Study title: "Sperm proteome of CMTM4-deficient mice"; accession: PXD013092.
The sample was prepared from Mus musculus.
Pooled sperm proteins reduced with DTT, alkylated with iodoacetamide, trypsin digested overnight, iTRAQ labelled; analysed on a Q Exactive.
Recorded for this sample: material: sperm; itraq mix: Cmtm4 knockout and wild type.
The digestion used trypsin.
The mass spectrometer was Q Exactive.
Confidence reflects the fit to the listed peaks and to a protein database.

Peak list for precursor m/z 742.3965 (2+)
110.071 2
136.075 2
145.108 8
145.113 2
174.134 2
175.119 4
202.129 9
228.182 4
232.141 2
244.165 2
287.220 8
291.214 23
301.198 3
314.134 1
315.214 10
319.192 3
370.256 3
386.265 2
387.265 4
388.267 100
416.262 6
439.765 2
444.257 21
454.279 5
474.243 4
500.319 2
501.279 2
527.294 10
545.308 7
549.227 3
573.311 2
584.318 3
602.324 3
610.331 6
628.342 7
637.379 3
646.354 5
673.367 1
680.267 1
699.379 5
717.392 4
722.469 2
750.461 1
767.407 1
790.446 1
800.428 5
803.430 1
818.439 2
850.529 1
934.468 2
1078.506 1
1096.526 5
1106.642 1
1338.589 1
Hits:
1) [iTRAQ4plex]-GLETTATYDPK[iTRAQ4plex] (confidence 99%)
Modifications: an iTRAQ 4-plex tag on the N-terminus and an iTRAQ 4-plex tag on K11 | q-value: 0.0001 | Observed mass: 1482.778 Da | Residues whose order the peaks leave open: Y8-D9
Fragment annotation:
136.075: Imm-Y
145.108: cleaved tag
174.134: a1
202.129: b1
287.220: a2
291.214: y1
315.214: b2
370.256: y2-H2O
388.267: y2
416.262: a3
444.257: b3
527.294: b4-H2O
545.308: b4
628.342: b5-H2O
646.354: b5
699.379: b6-H2O
717.392: b6
767.407: y5
790.446: a7
800.428: b7-H2O
818.439: b7
1078.506: b9-H2O
1096.526: b9